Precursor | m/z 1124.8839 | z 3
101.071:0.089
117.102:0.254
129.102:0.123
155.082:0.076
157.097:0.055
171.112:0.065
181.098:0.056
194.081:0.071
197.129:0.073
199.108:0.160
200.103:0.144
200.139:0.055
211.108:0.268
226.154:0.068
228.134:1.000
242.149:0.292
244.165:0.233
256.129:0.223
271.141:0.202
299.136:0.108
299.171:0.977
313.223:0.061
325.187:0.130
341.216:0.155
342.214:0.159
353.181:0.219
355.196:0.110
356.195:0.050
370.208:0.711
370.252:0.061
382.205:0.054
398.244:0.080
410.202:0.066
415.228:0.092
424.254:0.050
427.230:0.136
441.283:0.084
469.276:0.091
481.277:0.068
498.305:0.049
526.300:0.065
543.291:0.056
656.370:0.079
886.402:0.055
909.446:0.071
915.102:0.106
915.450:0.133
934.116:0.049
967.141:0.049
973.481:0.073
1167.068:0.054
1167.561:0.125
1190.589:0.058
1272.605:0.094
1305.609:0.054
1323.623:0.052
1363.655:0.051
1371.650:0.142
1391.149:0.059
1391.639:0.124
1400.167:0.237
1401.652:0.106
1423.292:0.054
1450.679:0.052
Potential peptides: no peptide assigned
Precursor neutral mass: 3371.630 Da

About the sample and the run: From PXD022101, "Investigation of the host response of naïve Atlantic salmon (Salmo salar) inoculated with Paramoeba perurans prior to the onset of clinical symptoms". This one is from Salmo salar. The sample: material: blood serum. The proteins underwent trypsin digestion. Mass spectrometer Q Exactive, fragmentation HCD.